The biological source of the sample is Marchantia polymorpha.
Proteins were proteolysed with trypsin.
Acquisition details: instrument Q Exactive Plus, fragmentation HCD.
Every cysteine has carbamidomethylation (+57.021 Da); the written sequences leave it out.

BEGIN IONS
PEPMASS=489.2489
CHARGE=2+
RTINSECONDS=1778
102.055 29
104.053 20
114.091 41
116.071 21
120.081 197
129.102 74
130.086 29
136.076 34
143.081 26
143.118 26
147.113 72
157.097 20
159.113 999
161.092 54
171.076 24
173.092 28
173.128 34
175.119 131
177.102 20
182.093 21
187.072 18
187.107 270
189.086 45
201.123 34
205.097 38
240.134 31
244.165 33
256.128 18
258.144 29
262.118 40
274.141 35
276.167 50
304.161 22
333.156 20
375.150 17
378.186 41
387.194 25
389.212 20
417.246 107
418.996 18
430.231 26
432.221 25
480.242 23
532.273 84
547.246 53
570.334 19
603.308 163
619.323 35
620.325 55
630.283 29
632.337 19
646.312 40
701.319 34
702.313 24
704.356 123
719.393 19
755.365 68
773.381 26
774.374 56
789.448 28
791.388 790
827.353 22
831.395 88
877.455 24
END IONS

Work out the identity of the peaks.
- 102.06: immonium E
- 159.11: a2
- 161.09: internal ST-CO
- 171.08: internal ST-H2O
- 173.09: internal TA
- 175.12: y1
- 187.07: internal AD
- 187.11: b2
- 189.09: internal ST
- 256.13: b3-H2O
- 274.14: b3
- 304.16: y2
- 375.15: internal STAD
- 387.19: y7-H2O^2
- 417.25: y3
- 480.24: prec-H2O^2
- 532.27: y4
- 603.31: y5
- 704.36: y6
- 773.38: y7-H2O
- 791.39: y7

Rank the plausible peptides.
SVSTADIER
Certainty: secure
Likely also present: FGGAVDDAAR, charge 2, m/z 489.74; its peaks: b2 205.10, b3 262.12, b4 333.16, b5 432.22, b6 547.25, y6 646.31, y8 774.37, y9 831.40